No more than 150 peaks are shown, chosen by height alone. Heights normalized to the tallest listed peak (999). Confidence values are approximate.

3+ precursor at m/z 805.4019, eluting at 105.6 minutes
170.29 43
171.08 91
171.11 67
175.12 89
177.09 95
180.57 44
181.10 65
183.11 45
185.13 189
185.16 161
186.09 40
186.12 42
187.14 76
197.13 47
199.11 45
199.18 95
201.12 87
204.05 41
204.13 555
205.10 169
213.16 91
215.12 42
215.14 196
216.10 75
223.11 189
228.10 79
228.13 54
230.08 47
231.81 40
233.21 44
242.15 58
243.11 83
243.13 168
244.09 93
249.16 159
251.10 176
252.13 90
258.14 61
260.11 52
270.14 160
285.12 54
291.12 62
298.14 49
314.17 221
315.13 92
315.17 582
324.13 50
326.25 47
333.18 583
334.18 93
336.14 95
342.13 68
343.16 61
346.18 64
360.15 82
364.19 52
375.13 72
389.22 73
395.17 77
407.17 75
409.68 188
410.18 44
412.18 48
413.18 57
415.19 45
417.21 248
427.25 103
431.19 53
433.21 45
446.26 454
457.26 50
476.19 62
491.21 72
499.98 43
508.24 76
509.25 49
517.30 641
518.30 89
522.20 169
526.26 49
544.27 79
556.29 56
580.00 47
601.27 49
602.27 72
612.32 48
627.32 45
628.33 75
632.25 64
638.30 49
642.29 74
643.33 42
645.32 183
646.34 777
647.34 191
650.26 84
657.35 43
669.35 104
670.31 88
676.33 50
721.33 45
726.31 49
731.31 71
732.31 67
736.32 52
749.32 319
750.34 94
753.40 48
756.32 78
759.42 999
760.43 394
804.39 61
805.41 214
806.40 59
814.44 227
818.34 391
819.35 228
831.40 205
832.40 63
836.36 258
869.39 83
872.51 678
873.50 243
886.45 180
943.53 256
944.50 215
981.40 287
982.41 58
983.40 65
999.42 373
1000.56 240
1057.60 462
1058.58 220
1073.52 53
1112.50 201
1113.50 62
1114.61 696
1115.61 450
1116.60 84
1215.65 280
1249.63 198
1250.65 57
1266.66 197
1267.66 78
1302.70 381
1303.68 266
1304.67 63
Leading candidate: FGMADQVSYISTGGGALLEAIEGK (confidence 99%)
Calculated monoisotopic mass: 2413.1835 Da
Precursor mass error: +0.1 ppm
Explained intensity: 64%
Bond coverage: 21 of 23
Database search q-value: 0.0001
Assignments: 759.42 [y7], 646.34 [y6], 1114.61 [y12], 872.51 [y8], 517.30 [y5], 333.18 [y3], 315.17 [y3-H2O], 204.13 [y2], 1057.60 [y11], 446.26 [y4], 1115.61 [y12 isotope], 760.43 [y7 isotope], 818.34 [b8-H2O], 1302.70 [y14], 999.42 [b9], 749.32 [b7], 981.40 [b9-H2O], 1215.65 [y13], 836.36 [b8], 943.53 [y9], 1000.56 [y10], 819.35 [b8-H2O isotope], 314.17 [int(LEA)], 1112.50 [b10], 215.14 [int(LE-CO)], 223.11 [int(SY-CO)], 185.13 [int(AL)], 251.10 [int(SY)], 522.20 [b5], 205.10 [b2], 243.13 [int(LE)], 427.25 [int(ALLE)], 336.14 [b3], 244.09 [int(DQ)], 334.18 [y3 isotope], 315.13 [int(ADQ)], 518.30 [y5 isotope], 201.12 [int(IS)], 650.26 [b6], 1116.60 [y12 2nd isotope], 243.11 [int(GGGA)], 628.33 [y6-H2O], 216.10 [int(TGG)], 407.17 [b4], 731.31 [b7-H2O], 732.31 [b7-NH3], 983.40 [b9-H2O 2nd isotope], 346.18 [int(SYI-H2O)], 632.25 [b6-H2O], 343.16 [int(DQV)], 982.41 [b9-H2O isotope], 242.15 [int(GAL)], 228.13 [int(QV)], 364.19 [int(SYI)], 260.11 [int(GMA)], 721.33 [a7], 183.11 [int(IS-H2O)], 643.33 [y14-NH3++], 186.12 [y2-H2O]

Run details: Recorded for this sample: organism: human gut metagenome; material: feces; clinical group: healthy; extract: protein fraction from sequential DNA/RNA/protein extraction, in-gel tryptic digest. The proteins had been digested by trypsin. The mass spectrometer was Q Exactive HF.